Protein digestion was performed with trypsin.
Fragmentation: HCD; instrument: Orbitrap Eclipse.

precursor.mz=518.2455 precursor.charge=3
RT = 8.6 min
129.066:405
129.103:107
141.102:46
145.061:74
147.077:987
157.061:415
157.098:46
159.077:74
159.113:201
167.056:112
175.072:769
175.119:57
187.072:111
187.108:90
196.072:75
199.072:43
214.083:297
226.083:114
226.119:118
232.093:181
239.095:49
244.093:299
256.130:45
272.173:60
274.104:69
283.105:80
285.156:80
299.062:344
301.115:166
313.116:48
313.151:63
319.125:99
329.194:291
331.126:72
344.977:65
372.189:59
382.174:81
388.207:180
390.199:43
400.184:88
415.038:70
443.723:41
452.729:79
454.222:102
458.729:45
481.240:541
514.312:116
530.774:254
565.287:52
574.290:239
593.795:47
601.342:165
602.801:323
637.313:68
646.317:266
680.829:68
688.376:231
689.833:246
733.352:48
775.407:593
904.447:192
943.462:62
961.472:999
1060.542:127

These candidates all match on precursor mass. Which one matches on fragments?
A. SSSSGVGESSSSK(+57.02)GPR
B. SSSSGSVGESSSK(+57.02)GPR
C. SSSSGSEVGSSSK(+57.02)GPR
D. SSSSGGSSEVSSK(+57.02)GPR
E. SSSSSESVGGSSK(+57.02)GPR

B. Count the b and y ions that match: 14 for A, 20 for B, 16 for C, 12 for D and 11 for E.

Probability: 90%
Annotated peaks: VG-CO internal 129.103; SG internal 145.061; a2 147.077; b2-H2O 157.061; VG internal 157.098; GE-CO internal 159.077; SV-CO internal 159.113; b2 175.072; y1 175.119; GE internal 187.072; SV internal 187.108; SSG-H2O internal 214.083; SSG internal 232.093; b3-H2O 244.093; y2 272.173; GES internal 274.104; SSSG internal 319.125; y3 329.194; b4-H2O 331.126; y7(2+) 388.207; y8-H2O(2+) 443.723; y8(2+) 452.729; y9(2+) 481.240; y4 514.312; y10(2+) 530.774; y11-H2O(2+) 565.287; y11(2+) 574.290; y12-H2O(2+) 593.795; y5 601.342; y12(2+) 602.801; y13-H2O(2+) 637.313; y13(2+) 646.317; y14-H2O(2+) 680.829; y6 688.376; y14(2+) 689.833; y15(2+) 733.352; y7 775.407; y8 904.447; y9-H2O 943.462; y9 961.472; y10 1060.542